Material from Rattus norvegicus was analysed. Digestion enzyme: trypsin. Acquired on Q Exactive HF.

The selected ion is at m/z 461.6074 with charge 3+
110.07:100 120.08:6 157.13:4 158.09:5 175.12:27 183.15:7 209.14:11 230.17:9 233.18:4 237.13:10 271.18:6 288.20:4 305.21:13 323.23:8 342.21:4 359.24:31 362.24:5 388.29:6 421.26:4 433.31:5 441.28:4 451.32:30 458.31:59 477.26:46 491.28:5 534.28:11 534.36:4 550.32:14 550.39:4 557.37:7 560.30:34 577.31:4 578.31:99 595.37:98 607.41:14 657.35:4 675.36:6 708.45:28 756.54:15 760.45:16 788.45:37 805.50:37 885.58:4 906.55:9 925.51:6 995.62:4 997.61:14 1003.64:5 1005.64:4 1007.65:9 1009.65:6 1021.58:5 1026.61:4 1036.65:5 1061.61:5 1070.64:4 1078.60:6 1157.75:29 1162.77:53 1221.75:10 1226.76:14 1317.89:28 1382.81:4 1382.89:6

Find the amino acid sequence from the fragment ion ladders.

Given a precursor m/z of 461.6074 and a charge of 3+, the neutral mass equals 1381.800 Da.

Beginning at water plus a proton (19.018), read the y ions from the C-terminus:
y1 175.12: +156.10 = R
y2 288.20: +113.08 = L/I
y3 359.24: +71.04 = A
y4 458.31: +99.07 = V
y5 595.37: +137.06 = H
y6 708.45: +113.08 = L/I
y7 805.50: +97.05 = P
y8 906.55: +101.05 = T
y9 1021.58: +115.03 = D
Gap from the last y ion to MH+: 361.23 = G with the terminal +304.21

Take a proton (1.007) as the start and read the b series from the N-terminus:
b1 362.24: +361.23 = G with the terminal +304.21
b2 477.26: +115.02 = D
b3 578.31: +101.05 = T
b4 675.36: +97.05 = P
b5 788.45: +113.09 = L/I
b6 925.51: +137.06 = H

The spectrum matches [+304.2071]-GDTPLHVAIR, whose calculated mass is 1381.800 Da. The mass differences alone cannot distinguish L from I.

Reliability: 0.99
Annotated peaks:
  110.07 imm. H
  158.09 y1-NH3
  175.12 y1
  209.14 internal HV-CO
  237.13 internal HV
  271.18 y2-NH3
  288.20 y2
  305.21 tag ion
  342.21 y3-NH3
  359.24 y3
  362.24 b1
  421.26 internal LHVA
  441.28 y4-NH3
  458.31 y4
  477.26 b2
  550.32 a3
  560.30 b3-H2O
  578.31 b3
  595.37 y5
  657.35 b4-H2O
  675.36 b4
  708.45 y6
  760.45 a5
  788.45 b5
  805.50 y7
  906.55 y8
  925.51 b6
  1021.58 y9
  1382.81 p